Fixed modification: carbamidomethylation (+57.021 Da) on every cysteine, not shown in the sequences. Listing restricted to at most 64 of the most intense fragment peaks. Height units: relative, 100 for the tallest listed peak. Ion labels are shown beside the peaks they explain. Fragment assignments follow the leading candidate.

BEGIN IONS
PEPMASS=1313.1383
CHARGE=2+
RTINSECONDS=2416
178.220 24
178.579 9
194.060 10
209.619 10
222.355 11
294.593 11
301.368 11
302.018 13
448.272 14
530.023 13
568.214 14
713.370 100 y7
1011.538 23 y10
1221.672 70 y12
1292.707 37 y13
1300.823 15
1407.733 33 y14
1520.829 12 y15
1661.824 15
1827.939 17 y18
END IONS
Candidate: SAYSFNGAGSYIDAPIANIPQGNAAR (0.90)
Modifications: none
Chemical formula: C115H173N33O38
Matched intensity: 63%
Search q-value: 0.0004
Organism: Flavobacterium johnsoniae
Neutral mass: 2624.262 Da
Specificity: one end was not made by the enzyme
Order not shown by the fragments: S1-A8, G9-Y11, P15-I16, A17-I19, P20-R26

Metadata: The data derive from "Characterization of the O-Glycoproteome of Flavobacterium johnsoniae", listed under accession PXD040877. Species: Flavobacterium johnsoniae UW101. Conditions of this sample: strain: UW101; extract: SDS-PAGE gel bands, trypsin digest. The enzyme used for digestion was trypsin. Measurements were performed with Orbitrap Fusion Lumos as the instrument.